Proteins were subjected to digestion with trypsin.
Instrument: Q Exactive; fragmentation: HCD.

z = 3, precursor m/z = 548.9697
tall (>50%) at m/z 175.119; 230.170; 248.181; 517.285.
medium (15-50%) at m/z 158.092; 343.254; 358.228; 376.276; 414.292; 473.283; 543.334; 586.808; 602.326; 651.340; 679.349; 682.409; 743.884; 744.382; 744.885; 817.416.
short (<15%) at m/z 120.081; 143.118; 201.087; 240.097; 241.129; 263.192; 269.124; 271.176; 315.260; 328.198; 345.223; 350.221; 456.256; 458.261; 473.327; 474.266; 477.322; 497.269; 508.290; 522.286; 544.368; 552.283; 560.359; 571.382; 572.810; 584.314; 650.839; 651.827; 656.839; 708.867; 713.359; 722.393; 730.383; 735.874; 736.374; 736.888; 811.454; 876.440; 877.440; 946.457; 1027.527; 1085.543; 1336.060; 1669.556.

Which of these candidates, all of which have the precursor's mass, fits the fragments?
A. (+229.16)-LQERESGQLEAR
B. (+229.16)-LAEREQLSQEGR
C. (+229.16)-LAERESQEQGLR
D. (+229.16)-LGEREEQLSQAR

Candidate C: (+229.16)-LAERESQEQGLR. b and y ions matched: 3 for A, 8 for B, 17 for C and 3 for D.

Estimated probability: 0.90
Matched peaks:
m/z 158.092: y1-NH3
m/z 175.119: y1
m/z 201.087: int AE
m/z 230.170: tag ion
m/z 271.176: y2-NH3
m/z 315.260: a1
m/z 328.198: y3-NH3
m/z 343.254: b1
m/z 345.223: y3
m/z 350.221: b4^2
m/z 414.292: b2
m/z 456.256: y4-NH3
m/z 458.261: b6^2
m/z 473.283: y4
m/z 522.286: b7^2
m/z 543.334: b3
m/z 584.314: y5-H2O
m/z 586.808: b8^2
m/z 602.326: y5
m/z 650.839: b9^2
m/z 651.340: b9^2+i
m/z 651.827: y11^2
m/z 679.349: b10^2
m/z 682.409: b4-NH3
m/z 713.359: y6-NH3
m/z 730.383: y6
m/z 811.454: b5-NH3
m/z 817.416: y7
m/z 946.457: y8
m/z 1085.543: y9-NH3